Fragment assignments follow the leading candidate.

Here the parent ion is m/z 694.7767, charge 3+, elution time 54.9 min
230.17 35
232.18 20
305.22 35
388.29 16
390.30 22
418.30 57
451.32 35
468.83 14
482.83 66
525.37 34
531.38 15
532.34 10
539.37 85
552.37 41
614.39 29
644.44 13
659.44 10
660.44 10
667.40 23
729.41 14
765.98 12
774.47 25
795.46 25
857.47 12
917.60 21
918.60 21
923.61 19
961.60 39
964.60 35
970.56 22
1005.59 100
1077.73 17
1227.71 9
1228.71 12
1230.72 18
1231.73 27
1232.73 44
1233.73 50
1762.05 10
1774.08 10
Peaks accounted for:
451.32  y1 +K[TMTpro]
552.37  y2 +T
667.40  y3 +D
795.46  y4 +Q
1005.59  y6 +PI
418.30  b1 +[TMTpro]-L
532.34  b2 +N
482.83  b3 2+ +K[TMTpro]
1077.73  b4 +I
539.37  b4 2+
644.44  b6 2+ +PI
765.98  b8 2+ +QD
390.30  a1
660.44  NK[TMTpro]I internal
305.22  intact tag
Interpretation: [TMTpro]-LNK[TMTpro]IPIQDTK[TMTpro], firm
PTMs: a TMTpro tag on the N-terminus, a TMTpro tag on K3 and a TMTpro tag on K10
Error: +2.5 ppm
Share of listed intensity explained: 50%
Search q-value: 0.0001
Protein: Titin (Ttn, A2ASS6)
Taxon: Mus musculus

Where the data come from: The biological material was derived from Mus musculus. Recorded for this sample: material: heart. Cleaved with trypsin. MS instrument: Orbitrap Fusion Lumos | fragmentation: HCD.